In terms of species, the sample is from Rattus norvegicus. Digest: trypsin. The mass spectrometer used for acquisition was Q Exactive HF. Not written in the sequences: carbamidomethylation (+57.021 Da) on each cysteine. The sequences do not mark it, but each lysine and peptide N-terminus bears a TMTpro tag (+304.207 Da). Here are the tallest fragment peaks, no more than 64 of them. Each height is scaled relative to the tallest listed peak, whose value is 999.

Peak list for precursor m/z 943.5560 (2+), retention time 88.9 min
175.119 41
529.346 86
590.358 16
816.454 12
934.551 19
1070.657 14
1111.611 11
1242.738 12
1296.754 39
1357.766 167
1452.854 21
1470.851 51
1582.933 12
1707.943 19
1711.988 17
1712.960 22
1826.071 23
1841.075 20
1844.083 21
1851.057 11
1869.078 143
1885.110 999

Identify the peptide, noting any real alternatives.
ERPETVLIDLIQR (confident)

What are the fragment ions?
175.119 y1; 529.346 y4; 590.358 b2; 816.454 b4; 934.551 prec-H2O++; 1070.657 y9; 1242.738 b8; 1296.754 y11; 1357.766 b9; 1452.854 y12; 1470.851 b10; 1711.988 b12

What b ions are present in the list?
b2, b4, b8, b9, b10 and b12.

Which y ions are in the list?
y1, y4, y9, y11 and y12.

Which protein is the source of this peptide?
Serine/threonine-protein kinase TAO1 (Taok1, O88664), residues 284 to 296.

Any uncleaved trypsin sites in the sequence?
No missed sites.